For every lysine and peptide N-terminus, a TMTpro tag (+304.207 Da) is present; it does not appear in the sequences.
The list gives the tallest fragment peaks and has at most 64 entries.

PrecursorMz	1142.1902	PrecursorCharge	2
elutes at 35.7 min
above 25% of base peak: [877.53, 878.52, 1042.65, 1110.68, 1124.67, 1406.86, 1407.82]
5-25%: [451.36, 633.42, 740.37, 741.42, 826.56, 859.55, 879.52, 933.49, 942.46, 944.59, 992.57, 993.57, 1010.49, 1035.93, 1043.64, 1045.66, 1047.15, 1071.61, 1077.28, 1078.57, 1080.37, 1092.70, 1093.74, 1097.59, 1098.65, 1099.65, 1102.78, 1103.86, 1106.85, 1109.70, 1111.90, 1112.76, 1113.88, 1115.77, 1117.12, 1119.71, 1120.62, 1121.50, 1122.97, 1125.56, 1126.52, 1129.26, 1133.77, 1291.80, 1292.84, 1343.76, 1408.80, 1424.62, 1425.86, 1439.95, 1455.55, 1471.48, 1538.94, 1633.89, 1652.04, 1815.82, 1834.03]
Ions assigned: 451.36 = y1; 859.55 = b5; 877.53 = y5; 992.57 = y6; 1291.80 = b6; 1292.84 = b6 iso1; 1406.86 = b7; 1407.82 = y7-17; 1408.80 = y7-17 iso1; 1633.89 = y9-17
Peptide matches:
1) NVDILKDPETVK | 0.99
Precursor error: -0.4 ppm; Intensity explained: 31%; Backbone bonds with an ion: 4 of 11; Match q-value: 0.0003; Protein: Exportin-1 (XPO1, O14980); Protein positions: 675-686; Protein's organism: Homo sapiens; Precursor neutral mass: 2282.366 Da; Order not shown by the fragments: N1-L5, P8-V11

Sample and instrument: Taxonomy: Homo sapiens. Peptides were generated by digestion with trypsin. Fragmentation: CID; instrument: Orbitrap Fusion Lumos. Fragment masses are of low resolution, good to about 0.5 m/z.